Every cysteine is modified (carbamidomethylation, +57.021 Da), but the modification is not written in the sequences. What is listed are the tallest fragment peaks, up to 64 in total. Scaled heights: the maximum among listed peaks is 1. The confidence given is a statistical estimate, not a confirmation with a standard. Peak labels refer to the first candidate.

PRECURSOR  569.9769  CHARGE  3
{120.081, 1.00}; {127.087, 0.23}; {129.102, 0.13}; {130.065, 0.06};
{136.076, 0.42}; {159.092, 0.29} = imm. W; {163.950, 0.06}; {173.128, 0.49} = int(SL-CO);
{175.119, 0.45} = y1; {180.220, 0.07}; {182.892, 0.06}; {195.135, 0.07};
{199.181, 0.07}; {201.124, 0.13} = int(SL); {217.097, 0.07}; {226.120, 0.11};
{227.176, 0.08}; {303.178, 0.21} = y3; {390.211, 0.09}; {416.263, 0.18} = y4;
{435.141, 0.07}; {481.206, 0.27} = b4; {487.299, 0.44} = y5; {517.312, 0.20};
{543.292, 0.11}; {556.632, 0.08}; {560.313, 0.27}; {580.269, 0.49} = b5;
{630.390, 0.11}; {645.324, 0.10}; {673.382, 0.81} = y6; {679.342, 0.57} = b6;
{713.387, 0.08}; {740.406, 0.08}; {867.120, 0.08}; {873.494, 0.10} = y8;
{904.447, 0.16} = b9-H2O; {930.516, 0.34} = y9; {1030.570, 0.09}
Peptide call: HDDIVVVGSLWALGAR
P(correct): 0.99
PTMs: none | Precursor error: -0.9 ppm | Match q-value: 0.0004 | Order taken from the database: H1-I4, S9-L10, G14-A15

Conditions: The sample under study is from Pseudomonas aeruginosa BWHPSA046. Sample details: strain: PAO1; material: total cell lysate; extract: streptavidin enrichment of desthiobiotin-clicked proteins. Digestion: trypsin. Instrument | Q Exactive Plus. Fragments with a clear isotope pattern were recalculated as singly charged ions.